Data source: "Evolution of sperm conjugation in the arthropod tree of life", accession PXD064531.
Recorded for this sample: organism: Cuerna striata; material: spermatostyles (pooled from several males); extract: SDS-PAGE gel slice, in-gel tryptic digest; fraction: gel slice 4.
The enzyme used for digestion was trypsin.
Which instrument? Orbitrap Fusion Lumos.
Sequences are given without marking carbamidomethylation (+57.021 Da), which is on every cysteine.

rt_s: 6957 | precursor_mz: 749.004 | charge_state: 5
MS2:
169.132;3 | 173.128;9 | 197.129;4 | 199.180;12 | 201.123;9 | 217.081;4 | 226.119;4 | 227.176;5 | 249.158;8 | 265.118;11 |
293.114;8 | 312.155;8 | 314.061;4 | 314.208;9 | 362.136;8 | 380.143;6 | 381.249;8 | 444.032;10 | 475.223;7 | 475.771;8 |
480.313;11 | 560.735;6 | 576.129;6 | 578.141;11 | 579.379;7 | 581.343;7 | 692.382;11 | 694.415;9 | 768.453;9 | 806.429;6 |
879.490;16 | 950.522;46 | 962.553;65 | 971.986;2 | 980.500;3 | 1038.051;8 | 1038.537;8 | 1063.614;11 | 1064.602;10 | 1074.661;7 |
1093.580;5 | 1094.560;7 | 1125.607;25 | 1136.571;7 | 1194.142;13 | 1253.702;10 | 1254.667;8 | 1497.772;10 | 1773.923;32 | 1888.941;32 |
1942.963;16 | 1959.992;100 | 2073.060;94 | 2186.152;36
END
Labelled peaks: 581.343 (y5), 962.553 (y8), 1125.607 (y9), 1253.702 (y10), 1497.772 (y12), 1773.923 (y14), 1888.941 (y15), 1959.992 (y16), 980.500 (y16^2), 2073.060 (y17), 2186.152 (y18), 1093.580 (y18^2), 197.129 (b2), 480.313 (b5), 579.379 (b6), 694.415 (b7), 879.490 (b9), 950.522 (b10), 1063.614 (b11), 1942.963 (y16-NH3), 971.986 (y16-NH3^2), 169.132 (a2), 173.128 (internal SL-CO), 199.180 (internal LL-CO), 201.123 (internal SL), 217.081 (internal ES), 226.119 (internal PQ), 227.176 (internal LL), 265.118 (internal YE-CO), 293.114 (internal YE), 314.208 (internal SLI), 362.136 (internal YES-H2O), 380.143 (internal YES), 381.249 (internal PGLL)
Top candidate: VPGLLVDGQALYESLIIADYLDEKYPQRPLHSK
Posterior probability: 0.99
Modifications: none
Elemental formula: C172H270N42O51
Calculated mass: 3739.9825 Da
Observed mass: 3739.984 Da